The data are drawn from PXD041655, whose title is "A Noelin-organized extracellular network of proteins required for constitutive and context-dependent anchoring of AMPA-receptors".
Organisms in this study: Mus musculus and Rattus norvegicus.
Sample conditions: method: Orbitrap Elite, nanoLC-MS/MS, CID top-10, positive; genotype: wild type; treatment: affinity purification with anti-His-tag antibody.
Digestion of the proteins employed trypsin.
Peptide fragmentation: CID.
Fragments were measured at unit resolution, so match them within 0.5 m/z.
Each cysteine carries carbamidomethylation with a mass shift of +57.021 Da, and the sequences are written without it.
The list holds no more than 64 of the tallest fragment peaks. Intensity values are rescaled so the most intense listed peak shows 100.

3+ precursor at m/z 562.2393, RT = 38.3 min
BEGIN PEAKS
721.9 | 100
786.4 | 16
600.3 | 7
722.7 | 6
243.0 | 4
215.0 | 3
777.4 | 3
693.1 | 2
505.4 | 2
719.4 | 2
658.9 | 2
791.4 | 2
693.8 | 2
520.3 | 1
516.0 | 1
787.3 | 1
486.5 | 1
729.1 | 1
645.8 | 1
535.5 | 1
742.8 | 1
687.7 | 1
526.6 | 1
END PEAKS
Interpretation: LEGWCCQMDKETK [very strong, 99%]
Modifications: only the fixed ones | Formula: C69H109N19O24S3 | Calculated mass: 1683.7055 Da | Intensity explained: 86% | Bond coverage: 6 of 12 | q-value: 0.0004 | Observed mass: 1683.696 Da | Order not fixed by the main ion series: C5-D9, K10-E11, T12-K13
Peaks accounted for:
BEGIN PEAKS
721.9 | 100 [y11++]
786.4 | 16 [y12++]
600.3 | 7 [y9++]
722.7 | 6 [?]
243.0 | 4 [b2+]
215.0 | 3 [a2+]
777.4 | 3 [y12-H2O++]
693.1 | 2 [y10++]
505.4 | 2 [y4+]
719.4 | 2 [b11++]
658.9 | 2 [?]
791.4 | 2 [?]
693.8 | 2 [?]
520.3 | 1 [?]
516.0 | 1 [?]
787.3 | 1 [?]
486.5 | 1 [?]
729.1 | 1 [?]
645.8 | 1 [?]
535.5 | 1 [?]
742.8 | 1 [?]
687.7 | 1 [?]
526.6 | 1 [?]
END PEAKS